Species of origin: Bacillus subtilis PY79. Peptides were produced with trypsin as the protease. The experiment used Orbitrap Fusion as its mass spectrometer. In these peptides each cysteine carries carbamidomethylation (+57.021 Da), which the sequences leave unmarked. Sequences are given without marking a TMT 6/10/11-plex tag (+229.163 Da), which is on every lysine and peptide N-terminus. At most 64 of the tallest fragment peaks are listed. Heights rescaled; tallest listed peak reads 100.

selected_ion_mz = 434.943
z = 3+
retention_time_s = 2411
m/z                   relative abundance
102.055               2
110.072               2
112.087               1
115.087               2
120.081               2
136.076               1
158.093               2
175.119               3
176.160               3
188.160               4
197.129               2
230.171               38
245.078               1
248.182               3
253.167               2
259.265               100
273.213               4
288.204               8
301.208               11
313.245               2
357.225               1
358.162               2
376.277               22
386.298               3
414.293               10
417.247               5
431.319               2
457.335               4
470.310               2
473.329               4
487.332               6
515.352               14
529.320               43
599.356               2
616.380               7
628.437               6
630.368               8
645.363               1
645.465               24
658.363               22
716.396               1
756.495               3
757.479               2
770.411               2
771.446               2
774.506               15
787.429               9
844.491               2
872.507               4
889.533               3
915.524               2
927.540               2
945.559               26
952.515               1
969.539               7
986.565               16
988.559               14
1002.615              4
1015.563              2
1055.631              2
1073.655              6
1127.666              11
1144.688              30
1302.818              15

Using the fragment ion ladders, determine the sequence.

Precursor m/z 434.943 at 3+ works out to 1301.807 Da neutral mass.

y series, read from the C-terminus, starting from water plus a proton (19.018):
y1 376.277: +357.259 = K(+229.16)
y3 645.465: +269.188 = perhaps L/I + R (order unknown)
y4 774.506: +129.041 = E
y5 889.533: +115.027 = D
y6 1002.615: +113.082 = L/I
MH+ - last y ion: 300.20 = A with the terminal +229.16

The b-ion series, read from the N-terminus, with a start of 1.007 (one proton):
b1 301.208: +300.201 = A with the terminal +229.16
b2 414.293: +113.085 = L/I
b3 529.320: +115.027 = D
b4 658.363: +129.043 = E
b5 771.446: +113.083 = L/I
b6 927.540: +156.094 = R
Remaining mass between the last b ion and MH+ - H2O: 357.26 = K(+229.16)

Matched to ALDELRK, 1301.807 Da calc. Note that the steps do not separate L from I.

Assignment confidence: 99%
Annotation: 529.320 is b3+, 230.171 is whole tag, 645.465 is y3+, 376.277 is y1+, 658.363 is b4+, 1302.818 is precursor+, 774.506 is y4+, 515.352 is y2-NH3+, 301.208 is b1+, 414.293 is b2+, 630.368 is a4+, 628.437 is y3-NH3+, 273.213 is a1+, 872.507 is y5-NH3+, 1002.615 is y6+, 386.298 is a2+, 889.533 is y5+, 756.495 is y4-H2O+, 102.055 is Imm-E, 771.446 is b5+, 757.479 is y4-NH3+, 927.540 is b6+, 358.162 is internal LDE, 112.087 is Imm-R-NH3